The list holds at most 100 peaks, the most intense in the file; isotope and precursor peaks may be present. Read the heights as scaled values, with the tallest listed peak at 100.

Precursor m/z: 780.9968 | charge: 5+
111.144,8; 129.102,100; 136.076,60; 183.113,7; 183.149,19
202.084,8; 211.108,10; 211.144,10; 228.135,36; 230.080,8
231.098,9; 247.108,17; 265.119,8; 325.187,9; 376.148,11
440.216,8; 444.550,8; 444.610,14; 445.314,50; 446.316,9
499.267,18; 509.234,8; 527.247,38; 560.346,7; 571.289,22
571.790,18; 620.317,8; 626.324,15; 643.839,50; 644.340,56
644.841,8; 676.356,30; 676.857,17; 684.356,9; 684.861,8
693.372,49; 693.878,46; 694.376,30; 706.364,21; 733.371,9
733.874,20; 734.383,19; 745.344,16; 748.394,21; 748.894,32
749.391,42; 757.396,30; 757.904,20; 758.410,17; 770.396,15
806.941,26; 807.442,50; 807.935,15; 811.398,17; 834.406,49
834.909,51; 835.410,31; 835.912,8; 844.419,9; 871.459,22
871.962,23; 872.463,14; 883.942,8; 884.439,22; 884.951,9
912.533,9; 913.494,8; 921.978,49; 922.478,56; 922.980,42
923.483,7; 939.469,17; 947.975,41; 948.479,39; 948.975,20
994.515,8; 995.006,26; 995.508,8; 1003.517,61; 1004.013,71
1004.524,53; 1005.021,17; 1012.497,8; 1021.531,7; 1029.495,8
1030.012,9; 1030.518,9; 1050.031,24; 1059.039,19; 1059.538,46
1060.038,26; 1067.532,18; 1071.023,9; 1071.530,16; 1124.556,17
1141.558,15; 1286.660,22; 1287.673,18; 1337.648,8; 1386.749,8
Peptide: AMKPINDNKEPLNSDVQYTEVQVSSAESHKDLGKK with an M+1 precursor (probable)
Modifications: none | Elemental formula: C166H271N47O59S | Monoisotopic mass: 3898.9371 Da | Explained intensity: 84% | Bonds covered: 18 of 34 | Order taken from the database: A1-D7, K9-E10, P11-L12, S14-D15, S24-E27, S28-H29, L32-K35
Fragment ions: 129.102 (y1-H2O) | 136.076 (Imm-Y) | 183.149 (internal-PI-CO) | 202.084 (internal-NS) | 211.144 (internal-PI) | 228.135 (internal-IN) | 231.098 (internal-TE) | 247.108 (internal-YT-H2O) | 265.119 (internal-YT) | 325.187 (internal-PIN) | 440.216 (internal-PIND) | 445.314 (y4) | 446.316 (y4+i) | 527.247 (internal-PLNSD) | 560.346 (y5) | 571.289 (b10^2) | 571.790 (b10^2+i) | 643.839 (y12^2) | 644.340 (y12^2+i) | 644.841 (y12^2+2i) | 676.356 (b12^2) | 676.857 (b12^2+i) | 684.356 (y13-H2O^2) | 684.861 (y13-H2O^2+i) | 693.372 (y13^2) | 693.878 (y13^2+i) | 694.376 (y13^2+2i) | 733.371 (b13^2) | 733.874 (b13^2+i) | 748.394 (y14-H2O^2) | 748.894 (y14-NH3^2) | 749.391 (y14-NH3^2+i) | 757.396 (y14^2) | 757.904 (y14^2+i) | 758.410 (y14^2+2i) | 770.396 (b7) | 806.941 (y15^2) | 807.442 (y15^2+i) | 834.406 (b15^2) | 834.909 (b15^2+i) | 835.410 (b15^2+2i) | 835.912 (b15^2+3i) | 871.459 (y16^2) | 871.962 (y16^2+i) | 872.463 (y16^2+2i) | 883.942 (b16^2) | 884.439 (b8) | 912.533 (y8) | 921.978 (y17^2) | 922.478 (y17^2+i) | 922.980 (y17^2+2i) | 923.483 (y17^2+3i) | 939.469 (b17-NH3^2) | 947.975 (b17^2) | 948.479 (b17^2+i) | 948.975 (b17^2+2i) | 994.515 (b9-H2O) | 995.006 (y18-NH3^2) | 995.508 (y18-NH3^2+i) | 1003.517 (y18^2) | 1004.013 (y18^2+i) | 1029.495 (b18^2) | 1059.039 (y19-NH3^2) | 1059.538 (y19-NH3^2+i) | 1060.038 (y19-NH3^2+2i) | 1067.532 (y19^2) | 1071.023 (b19-H2O^2) | 1071.530 (b29^3) | 1124.556 (b10-NH3) | 1141.558 (b10) | 1286.660 (y12) | 1287.673 (y12+i)

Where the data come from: The sample is from Homo sapiens. For these spectra the fragmentation method was HCD.